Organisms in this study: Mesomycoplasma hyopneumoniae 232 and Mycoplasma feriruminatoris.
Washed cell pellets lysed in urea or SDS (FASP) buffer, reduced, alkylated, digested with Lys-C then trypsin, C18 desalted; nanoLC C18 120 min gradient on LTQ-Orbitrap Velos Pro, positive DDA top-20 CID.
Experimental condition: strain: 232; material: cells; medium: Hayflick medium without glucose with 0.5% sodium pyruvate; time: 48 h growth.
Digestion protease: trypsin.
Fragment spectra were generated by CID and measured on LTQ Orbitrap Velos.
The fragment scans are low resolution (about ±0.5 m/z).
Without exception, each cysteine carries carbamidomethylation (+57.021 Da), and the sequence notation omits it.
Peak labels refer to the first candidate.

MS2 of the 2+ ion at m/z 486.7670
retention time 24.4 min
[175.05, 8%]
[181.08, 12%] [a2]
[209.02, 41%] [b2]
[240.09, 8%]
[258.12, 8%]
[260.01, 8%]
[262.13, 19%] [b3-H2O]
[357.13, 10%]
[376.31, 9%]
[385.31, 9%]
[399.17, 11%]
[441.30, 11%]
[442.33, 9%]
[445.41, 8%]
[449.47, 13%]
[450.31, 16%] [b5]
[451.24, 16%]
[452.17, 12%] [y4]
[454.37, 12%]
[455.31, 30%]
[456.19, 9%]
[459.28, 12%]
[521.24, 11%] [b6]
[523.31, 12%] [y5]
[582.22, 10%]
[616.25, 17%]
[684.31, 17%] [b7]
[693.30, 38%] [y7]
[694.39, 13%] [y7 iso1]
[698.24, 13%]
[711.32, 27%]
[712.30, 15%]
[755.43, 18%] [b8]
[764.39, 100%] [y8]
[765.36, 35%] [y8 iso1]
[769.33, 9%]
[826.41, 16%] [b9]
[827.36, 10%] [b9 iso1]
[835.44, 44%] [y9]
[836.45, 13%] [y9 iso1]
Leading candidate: HAAGIAYAAK
Posterior probability: 99%
Modifications: none
Calculated mass: 971.5189 Da
Error: +0.6 ppm
Bond coverage: 8 of 9
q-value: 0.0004
Precursor neutral mass: 971.519 Da
Termini: one end was not made by the enzyme